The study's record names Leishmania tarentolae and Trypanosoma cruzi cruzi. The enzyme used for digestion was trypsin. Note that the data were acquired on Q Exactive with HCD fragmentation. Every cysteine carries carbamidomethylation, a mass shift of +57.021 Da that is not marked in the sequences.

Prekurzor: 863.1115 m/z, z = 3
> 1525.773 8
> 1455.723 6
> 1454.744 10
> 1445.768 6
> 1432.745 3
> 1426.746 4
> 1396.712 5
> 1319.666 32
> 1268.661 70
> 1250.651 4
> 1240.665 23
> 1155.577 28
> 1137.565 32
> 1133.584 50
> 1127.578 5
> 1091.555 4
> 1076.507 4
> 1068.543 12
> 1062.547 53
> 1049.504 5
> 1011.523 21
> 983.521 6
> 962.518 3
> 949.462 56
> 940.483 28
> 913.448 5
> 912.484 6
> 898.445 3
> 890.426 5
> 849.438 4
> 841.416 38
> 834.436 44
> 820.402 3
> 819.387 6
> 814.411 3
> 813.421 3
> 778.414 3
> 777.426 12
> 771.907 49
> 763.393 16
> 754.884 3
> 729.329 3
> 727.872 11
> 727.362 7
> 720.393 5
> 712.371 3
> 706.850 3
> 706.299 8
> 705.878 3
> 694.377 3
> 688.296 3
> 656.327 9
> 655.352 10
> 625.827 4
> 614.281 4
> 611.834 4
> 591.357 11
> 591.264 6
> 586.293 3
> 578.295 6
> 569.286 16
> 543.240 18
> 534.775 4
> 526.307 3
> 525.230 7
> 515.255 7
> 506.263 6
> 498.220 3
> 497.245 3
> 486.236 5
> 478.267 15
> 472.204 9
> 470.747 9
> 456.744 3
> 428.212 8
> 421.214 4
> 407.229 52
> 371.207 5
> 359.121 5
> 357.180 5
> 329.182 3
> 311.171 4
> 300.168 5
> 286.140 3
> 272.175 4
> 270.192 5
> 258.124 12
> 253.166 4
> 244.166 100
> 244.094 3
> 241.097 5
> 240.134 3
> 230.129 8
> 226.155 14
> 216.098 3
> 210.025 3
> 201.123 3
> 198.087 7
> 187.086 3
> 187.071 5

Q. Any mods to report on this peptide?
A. Nope.

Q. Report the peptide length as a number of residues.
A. Length: 24 residues.

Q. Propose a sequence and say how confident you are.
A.
1) IRQQEGEVAGSLWALDGGELAYPK - confident, 99%

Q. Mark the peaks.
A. 244.166 y2, 407.229 y3, 478.267 y4, 720.393 y6, 834.436 y8, 949.462 y9, 1062.547 y10, 1133.584 y11, 1319.666 y12, 1432.745 y13, 270.192 b2, 526.307 b4, 655.352 b5, 712.371 b6, 841.416 b7, 421.214 b7^2, 940.483 b8, 470.747 b8^2, 1011.523 b9, 506.263 b9^2, 1068.543 b10, 534.775 b10^2, 1155.577 b11, 578.295 b11^2, 1268.661 b12, 1454.744 b13, 727.872 b13^2, 1525.773 b14, 763.393 b14^2, 226.155 y2-18, 253.166 b2-17, 1137.565 b11-18, 569.286 b11-18^2, 1250.651 b12-18, 625.827 b12-18^2, 754.884 b14-17^2, 813.421 a7, 912.484 a8, 983.521 a9, 1127.578 a11, 1240.665 a12, 1426.746 a13, 187.071 int(EG), 198.087 int(AGS-18), 201.123 int(SL), 216.098 int(AGS), 230.129 int(WA-28), 244.094 int(GGE), 258.124 int(WA), 272.175 int(LW-28), 286.140 int(GEV), 300.168 int(LW), 329.182 int(AGSL), 357.180 int(GEVA), 359.121 int(DGGE), 371.207 int(LWA), 486.236 int(WALD)

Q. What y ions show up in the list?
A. y2, y3, y4, y6, y8, y9, y10, y11, y12 and y13.

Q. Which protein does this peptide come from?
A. Pentacotripeptide-repeat region of PRORP domain-containing protein (LtaPh_2017200, A0A640KET7, Leishmania tarentolae), residues 745 to 768.

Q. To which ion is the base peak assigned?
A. It is y2 at m/z 244.166: the last 2 residues (PK), charge 1+.